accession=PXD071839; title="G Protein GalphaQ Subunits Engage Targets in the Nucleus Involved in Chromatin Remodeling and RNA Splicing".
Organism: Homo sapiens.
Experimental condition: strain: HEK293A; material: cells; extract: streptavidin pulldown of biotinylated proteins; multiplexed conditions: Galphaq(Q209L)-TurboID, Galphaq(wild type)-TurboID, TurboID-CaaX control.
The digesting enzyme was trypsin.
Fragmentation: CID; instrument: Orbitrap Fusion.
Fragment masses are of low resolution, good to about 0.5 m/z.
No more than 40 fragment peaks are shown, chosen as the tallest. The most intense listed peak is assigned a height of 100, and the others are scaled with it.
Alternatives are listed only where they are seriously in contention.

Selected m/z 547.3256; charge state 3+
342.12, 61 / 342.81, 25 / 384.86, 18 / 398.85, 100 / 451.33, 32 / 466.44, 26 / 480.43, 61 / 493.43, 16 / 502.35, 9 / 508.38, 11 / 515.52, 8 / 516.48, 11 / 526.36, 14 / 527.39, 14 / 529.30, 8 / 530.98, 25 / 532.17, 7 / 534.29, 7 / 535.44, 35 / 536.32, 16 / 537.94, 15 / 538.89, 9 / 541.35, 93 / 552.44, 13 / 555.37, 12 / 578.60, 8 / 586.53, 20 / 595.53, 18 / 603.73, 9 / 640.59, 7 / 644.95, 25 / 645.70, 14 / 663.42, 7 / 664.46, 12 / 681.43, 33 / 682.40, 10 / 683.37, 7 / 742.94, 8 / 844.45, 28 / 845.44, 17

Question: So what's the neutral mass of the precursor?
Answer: 1638.955 Da, i.e. (m/z − 1.00728) × 3.

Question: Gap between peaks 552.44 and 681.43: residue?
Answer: gap=128.99; residue=glutamate (E); residue mass=129.04

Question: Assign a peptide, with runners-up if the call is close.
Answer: [TMTpro]-LHQLYETK[TMTpro]
ID confidence: near certain, 99%
Could also be: none found

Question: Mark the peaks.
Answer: 398.85: b_4++; 541.35: prec-H2O+++; 480.43: b_5++; 342.12: b_3++; 681.43: y_3; 451.33: y_1; 844.45: y_4; 586.53: b_7-H2O++; 595.53: b_7++; 845.44: y_4 isotope; 552.44: y_2; 555.37: b_2; 682.40: y_3 isotope; 663.42: y_3-H2O

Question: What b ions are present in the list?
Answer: b2, b3, b4, b5 and b7.

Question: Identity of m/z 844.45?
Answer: The peak at m/z 844.45 is assigned to y_4, which represents the last 4 residues (YETK), charge 1+.